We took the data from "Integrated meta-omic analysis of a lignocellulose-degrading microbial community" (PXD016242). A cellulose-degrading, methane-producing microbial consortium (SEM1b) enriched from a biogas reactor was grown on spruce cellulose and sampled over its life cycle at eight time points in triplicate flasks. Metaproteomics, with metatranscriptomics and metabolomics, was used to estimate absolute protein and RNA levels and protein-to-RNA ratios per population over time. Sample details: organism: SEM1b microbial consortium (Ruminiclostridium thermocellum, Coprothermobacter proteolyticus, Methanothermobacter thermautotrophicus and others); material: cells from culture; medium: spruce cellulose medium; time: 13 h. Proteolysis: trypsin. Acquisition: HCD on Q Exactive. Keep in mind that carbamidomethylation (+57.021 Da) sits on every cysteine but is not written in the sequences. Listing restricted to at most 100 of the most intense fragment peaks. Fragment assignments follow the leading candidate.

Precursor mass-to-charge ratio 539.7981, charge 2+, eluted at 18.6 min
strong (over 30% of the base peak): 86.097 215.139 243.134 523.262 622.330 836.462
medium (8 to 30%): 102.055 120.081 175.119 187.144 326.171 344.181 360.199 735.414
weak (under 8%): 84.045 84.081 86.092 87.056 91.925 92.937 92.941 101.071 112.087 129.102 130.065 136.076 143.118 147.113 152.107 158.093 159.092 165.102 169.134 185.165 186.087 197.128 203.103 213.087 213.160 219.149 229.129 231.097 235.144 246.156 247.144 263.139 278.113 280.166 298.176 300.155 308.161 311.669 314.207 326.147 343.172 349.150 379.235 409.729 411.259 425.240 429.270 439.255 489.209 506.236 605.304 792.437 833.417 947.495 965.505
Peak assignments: 84.05 immonium E-H2O; 86.10 immonium L/I; 87.06 immonium N; 102.06 immonium E; 112.09 immonium R-NH3; 136.08 immonium Y; 158.09 y1-NH3; 175.12 y1; 185.17 int(LV-CO); 186.09 int(NA); 203.10 int(ET-CO); 213.09 int(ET-H2O); 213.16 int(LV); 215.14 a2; 229.13 y2-NH3; 231.10 int(ET); 235.14 int(VY-CO); 243.13 b2; 246.16 y2; 263.14 int(VY); 278.11 int(YN); 311.67 y5++; 314.21 int(TLV); 326.17 b3-H2O; 343.17 y3-NH3; 344.18 b3; 349.15 int(YNA); 360.20 y3; 409.73 y7-H2O++; 439.26 b4-H2O; 506.24 y4-NH3; 523.26 y4; 605.30 y5-NH3; 622.33 y5; 735.41 y6; 836.46 y7; 947.50 y8-H2O; 965.51 y8
Putative peptide: LETLVYNAR
Assignment confidence: 0.99
Modified residues: none | Chemical formula: C48H79N13O15 | Source protein: Transcription elongation factor GreA (greA, B5Y9H5) | Observed mass: 1077.582 Da | Stretches of unproven order: none